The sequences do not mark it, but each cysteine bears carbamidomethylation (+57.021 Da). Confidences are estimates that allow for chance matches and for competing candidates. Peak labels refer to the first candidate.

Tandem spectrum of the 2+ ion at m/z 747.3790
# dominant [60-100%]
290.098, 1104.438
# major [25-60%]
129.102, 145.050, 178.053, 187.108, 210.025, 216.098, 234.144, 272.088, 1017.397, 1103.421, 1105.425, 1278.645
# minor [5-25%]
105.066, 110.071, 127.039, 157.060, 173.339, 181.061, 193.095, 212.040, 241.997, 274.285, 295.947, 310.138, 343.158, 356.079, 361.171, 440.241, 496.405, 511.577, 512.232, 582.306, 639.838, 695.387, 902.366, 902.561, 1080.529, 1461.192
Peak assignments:
imm(H): 110.07
b2: 216.10
y3: 440.24
y5: 582.31
y11 2+: 639.84
y6: 695.39
y11: 1278.65
Best match: SQPTEQQLAAHQR
Confidence: probable
Theoretical neutral mass: 1492.7383 Da; Bonds covered: 4 of 12; Measured neutral mass: 1492.743 Da; Residues whose order the peaks leave open: S1-Q2, P3-Q7, H11-R13

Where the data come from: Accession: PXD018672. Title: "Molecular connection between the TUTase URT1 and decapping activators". Sample: Arabidopsis thaliana. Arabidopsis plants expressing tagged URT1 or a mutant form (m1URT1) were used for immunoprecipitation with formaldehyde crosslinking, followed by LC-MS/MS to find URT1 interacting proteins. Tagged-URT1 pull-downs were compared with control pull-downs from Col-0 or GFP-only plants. Protein cleavage by trypsin.